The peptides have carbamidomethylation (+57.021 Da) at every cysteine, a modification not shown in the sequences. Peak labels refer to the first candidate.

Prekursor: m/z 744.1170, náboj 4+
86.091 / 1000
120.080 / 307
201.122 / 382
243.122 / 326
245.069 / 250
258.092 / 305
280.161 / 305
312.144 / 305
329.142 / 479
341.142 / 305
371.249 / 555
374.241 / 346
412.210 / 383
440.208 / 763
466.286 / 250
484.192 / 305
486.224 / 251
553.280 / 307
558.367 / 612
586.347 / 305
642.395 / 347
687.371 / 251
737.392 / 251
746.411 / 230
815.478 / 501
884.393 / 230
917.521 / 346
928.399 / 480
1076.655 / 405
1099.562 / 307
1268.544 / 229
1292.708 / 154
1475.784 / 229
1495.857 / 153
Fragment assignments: 120.080 is immonium F, 374.241 is y3, 558.367 is y5, 815.478 is y8, 928.399 is b9, 1268.544 is b12
Shortlist:
* EPVGDDESVPENVLSFDDLTADALANLK (confidence 0.60)

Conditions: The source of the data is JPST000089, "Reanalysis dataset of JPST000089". The sample was prepared from Homo sapiens. The protein sample was treated with trypsin for digestion. Instrument of acquisition: TripleTOF 5600.